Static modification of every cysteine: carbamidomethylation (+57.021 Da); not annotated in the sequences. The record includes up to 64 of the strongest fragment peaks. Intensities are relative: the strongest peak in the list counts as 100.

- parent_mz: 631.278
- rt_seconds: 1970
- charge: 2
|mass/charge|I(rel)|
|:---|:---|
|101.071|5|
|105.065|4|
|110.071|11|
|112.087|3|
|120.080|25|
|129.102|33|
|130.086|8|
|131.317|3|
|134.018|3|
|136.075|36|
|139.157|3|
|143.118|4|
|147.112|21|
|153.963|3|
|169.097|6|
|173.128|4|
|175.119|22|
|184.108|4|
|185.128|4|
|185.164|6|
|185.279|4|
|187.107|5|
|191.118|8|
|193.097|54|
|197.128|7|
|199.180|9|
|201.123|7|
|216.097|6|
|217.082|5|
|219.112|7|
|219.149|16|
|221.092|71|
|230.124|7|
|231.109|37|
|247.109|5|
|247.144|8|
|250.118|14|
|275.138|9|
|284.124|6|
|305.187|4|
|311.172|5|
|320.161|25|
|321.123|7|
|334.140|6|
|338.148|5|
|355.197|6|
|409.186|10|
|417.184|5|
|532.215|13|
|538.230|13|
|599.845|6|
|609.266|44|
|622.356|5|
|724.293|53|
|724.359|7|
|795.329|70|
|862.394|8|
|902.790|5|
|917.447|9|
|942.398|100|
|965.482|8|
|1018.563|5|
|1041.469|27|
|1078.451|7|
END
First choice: GYVFADAEAM[Dioxidation]R (prob. 90%)
Modifications: dioxidation on M10
Calculated monoisotopic mass: 1260.5445 Da
Explained intensity: 65%
Bond coverage: 9 of 10
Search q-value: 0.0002
Protein: Sec translocon accessory complex subunit YajC (yajC, A0A1P8JK14)
Position in protein: 95-105
Organism: Prevotella intermedia
Neutral mass: 1260.541 Da
Peak labels:
112.087: imm. R-NH3
120.080: imm. F
136.075: imm. Y
175.119: y(1)
191.118: FA-CO internal
193.097: a(2)
219.112: FA internal
219.149: VF-CO internal
221.092: b(2)
247.144: VF internal
320.161: b(3)
321.123: y(2)-NH3
334.140: FAD internal
338.148: y(2)
409.186: y(3)
538.230: y(4)
609.266: y(5)
724.293: y(6)
795.329: y(7)
942.398: y(8)
1041.469: y(9)

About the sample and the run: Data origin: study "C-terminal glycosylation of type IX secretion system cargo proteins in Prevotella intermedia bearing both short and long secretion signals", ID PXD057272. Sample source (organism): Prevotella intermedia ATCC 25611 = DSM 20706. Experimental condition: strain: ATCC 25611; medium: brain-heart infusion and tryptic soy broth with hemin, vitamin K and cysteine; time: 24 h growth. Proteins were digested with trypsin. Acquired on Orbitrap Fusion Lumos.